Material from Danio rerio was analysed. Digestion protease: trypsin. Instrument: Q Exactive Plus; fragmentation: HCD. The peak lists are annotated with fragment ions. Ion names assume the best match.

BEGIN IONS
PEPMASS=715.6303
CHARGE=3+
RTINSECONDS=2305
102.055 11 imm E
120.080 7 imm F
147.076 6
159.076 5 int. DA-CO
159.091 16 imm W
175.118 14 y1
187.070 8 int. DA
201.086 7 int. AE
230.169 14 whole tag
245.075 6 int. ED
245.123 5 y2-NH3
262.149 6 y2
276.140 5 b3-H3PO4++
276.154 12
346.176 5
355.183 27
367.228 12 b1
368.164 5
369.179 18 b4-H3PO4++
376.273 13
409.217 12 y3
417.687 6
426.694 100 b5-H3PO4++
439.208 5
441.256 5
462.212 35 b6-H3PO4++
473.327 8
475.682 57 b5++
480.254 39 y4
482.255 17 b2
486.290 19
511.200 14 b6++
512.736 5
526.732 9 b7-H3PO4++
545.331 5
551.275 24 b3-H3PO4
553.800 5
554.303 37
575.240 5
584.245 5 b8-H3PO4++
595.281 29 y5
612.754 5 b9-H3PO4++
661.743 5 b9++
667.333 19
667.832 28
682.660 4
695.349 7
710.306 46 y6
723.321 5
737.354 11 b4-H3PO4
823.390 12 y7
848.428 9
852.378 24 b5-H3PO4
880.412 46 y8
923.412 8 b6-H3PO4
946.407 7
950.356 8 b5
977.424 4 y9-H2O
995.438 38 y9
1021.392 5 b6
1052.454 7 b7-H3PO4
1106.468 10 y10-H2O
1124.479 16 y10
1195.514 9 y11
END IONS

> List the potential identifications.
[TMT6plex]-HDS[Phospho]WDAEDGLDDAFSR 99%

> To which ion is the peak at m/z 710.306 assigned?
m/z 710.306: y6, the last 6 residues (DDAFSR), charge 1+.